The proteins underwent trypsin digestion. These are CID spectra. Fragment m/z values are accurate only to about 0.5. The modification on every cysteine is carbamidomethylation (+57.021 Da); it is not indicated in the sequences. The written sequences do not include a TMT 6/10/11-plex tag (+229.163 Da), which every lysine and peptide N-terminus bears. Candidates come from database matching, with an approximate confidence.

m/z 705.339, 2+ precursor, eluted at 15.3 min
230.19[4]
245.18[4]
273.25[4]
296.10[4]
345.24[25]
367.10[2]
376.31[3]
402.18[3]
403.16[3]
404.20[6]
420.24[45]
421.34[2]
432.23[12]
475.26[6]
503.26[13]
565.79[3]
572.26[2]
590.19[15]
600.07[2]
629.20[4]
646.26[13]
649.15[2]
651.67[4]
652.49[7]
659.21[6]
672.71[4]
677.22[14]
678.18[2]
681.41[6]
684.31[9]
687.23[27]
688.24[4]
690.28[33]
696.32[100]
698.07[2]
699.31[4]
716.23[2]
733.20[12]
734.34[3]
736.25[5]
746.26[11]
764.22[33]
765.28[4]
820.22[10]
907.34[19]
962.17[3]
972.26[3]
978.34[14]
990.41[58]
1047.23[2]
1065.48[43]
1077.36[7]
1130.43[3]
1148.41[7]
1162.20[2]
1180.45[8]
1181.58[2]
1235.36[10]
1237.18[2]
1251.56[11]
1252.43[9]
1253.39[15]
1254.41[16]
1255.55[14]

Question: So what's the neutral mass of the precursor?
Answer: 1408.663 Da, the result of (m/z minus 1.00728) times 2.

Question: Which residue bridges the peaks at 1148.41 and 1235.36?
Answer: A residue mass of 87.03, that of serine (S), matches the observed gap of 86.95.

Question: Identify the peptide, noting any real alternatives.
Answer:
1) DSASSSPESASR, 99%

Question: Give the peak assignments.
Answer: p-H2O^2 = 696.32; b8 = 990.41; y4 = 420.24; y11 = 1065.48; b6 = 764.22; b1 = 345.24; y9 = 907.34; b4 = 590.19; y10 = 978.34; b5 = 677.22; b3 = 503.26; y6 = 646.26; b2 = 432.23; y7 = 733.20; b6-H2O = 746.26; b11 = 1235.36; y8 = 820.22; b9 = 1077.36; b10 = 1148.41; a2 = 404.20; b5-H2O = 659.21; a3 = 475.26; a6 = 736.25; y6-NH3 = 629.20; b6 M+1 = 765.28; y2-NH3 = 245.18; b10-H2O = 1130.43; y4-NH3 = 403.16; b8-H2O = 972.26; y7 M+1 = 734.34; b5 M+1 = 678.18; y4 M+1 = 421.34; y7^2 = 367.10; y7-NH3 = 716.23; b4-H2O = 572.26; a5 = 649.15

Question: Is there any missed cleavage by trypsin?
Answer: No, none.

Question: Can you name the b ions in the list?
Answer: b1, b2, b3, b4, b5, b6, b8, b9, b10 and b11.

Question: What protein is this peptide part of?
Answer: Transcription cofactor vestigial-like protein 4 (Vgll4, Q80V24), residues 254 to 265.